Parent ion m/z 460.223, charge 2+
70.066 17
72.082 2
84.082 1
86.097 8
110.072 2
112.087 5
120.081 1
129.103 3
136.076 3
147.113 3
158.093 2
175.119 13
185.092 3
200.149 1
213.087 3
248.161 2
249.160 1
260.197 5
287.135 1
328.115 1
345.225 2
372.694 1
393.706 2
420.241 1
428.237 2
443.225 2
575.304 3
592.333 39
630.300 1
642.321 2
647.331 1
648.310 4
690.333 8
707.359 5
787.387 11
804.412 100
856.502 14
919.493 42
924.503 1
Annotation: 70.066 [Imm-P], 112.087 [Imm-R-NH3], 120.081 [Imm-F], 158.093 [y1-NH3], 175.119 [y1], 185.092 [a2], 213.087 [b2], 328.115 [b3], 393.706 [y6-H2O++], 428.237 [y3-NH3], 575.304 [y4-NH3], 592.333 [y4], 630.300 [internal PDFNR], 690.333 [y5-NH3], 707.359 [y5], 787.387 [y6-NH3], 804.412 [y6]
Ranking: {"DPDFNRR": 0.85, "anything else": 0.15}
PTMs: none
Chemical formula: C38H58N14O13
Calculated mass: 918.4308 Da
Intensity explained: 68%
Cleavages seen: 4 of 6
Species: Streptomyces rimosus

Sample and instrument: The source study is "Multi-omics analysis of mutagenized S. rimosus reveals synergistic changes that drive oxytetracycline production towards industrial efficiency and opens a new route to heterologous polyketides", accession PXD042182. The sample comes from Streptomyces rimosus subsp. rimosus. The sample: material: cells. Proteolysis: trypsin. Instrument used: Q Exactive HF. Note that fragments of known charge are reported as if singly charged.